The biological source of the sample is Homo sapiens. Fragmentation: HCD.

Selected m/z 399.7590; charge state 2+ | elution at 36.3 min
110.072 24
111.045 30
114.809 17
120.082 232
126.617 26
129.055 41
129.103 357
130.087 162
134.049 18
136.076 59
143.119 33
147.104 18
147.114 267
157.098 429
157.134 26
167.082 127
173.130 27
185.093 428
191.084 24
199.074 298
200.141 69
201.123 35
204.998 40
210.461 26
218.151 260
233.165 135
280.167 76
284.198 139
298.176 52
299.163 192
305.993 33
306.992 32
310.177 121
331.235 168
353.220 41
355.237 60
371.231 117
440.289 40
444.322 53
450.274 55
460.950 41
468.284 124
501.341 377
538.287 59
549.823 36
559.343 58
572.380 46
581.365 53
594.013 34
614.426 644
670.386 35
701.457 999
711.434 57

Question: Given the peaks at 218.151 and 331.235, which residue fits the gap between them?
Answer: Observed 113.084, residue mass 113.084, matched to leucine or isoleucine (L/I).

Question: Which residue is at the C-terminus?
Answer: Lysine, symbol K.

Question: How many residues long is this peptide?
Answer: Residues: 8.

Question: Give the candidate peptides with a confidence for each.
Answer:
#1 PSLGIIAK [99%]

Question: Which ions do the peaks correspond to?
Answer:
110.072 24 unknown
111.045 30 unknown
114.809 17 unknown
120.082 232 unknown
126.617 26 unknown
129.055 41 unknown
129.103 357 y1-H2O
130.087 162 y1-NH3
134.049 18 unknown
136.076 59 unknown
143.119 33 unknown
147.104 18 unknown
147.114 267 y1
157.098 429 a2
157.134 26 unknown
167.082 127 b2-H2O
173.130 27 unknown
185.093 428 b2
191.084 24 unknown
199.074 298 unknown
200.141 69 y2-H2O
201.123 35 y2-NH3
204.998 40 unknown
210.461 26 unknown
218.151 260 y2
233.165 135 unknown
280.167 76 b3-H2O
284.198 139 int(LGI)
298.176 52 b3
299.163 192 unknown
305.993 33 unknown
306.992 32 unknown
310.177 121 unknown
331.235 168 y3
353.220 41 unknown
355.237 60 int(GIIA)
371.231 117 int(SLGI)
440.289 40 a5
444.322 53 y4
450.274 55 b5-H2O
460.950 41 unknown
468.284 124 b5
501.341 377 y5
538.287 59 unknown
549.823 36 unknown
559.343 58 unknown
572.380 46 unknown
581.365 53 b6
594.013 34 unknown
614.426 644 y6
670.386 35 unknown
701.457 999 y7
711.434 57 unknown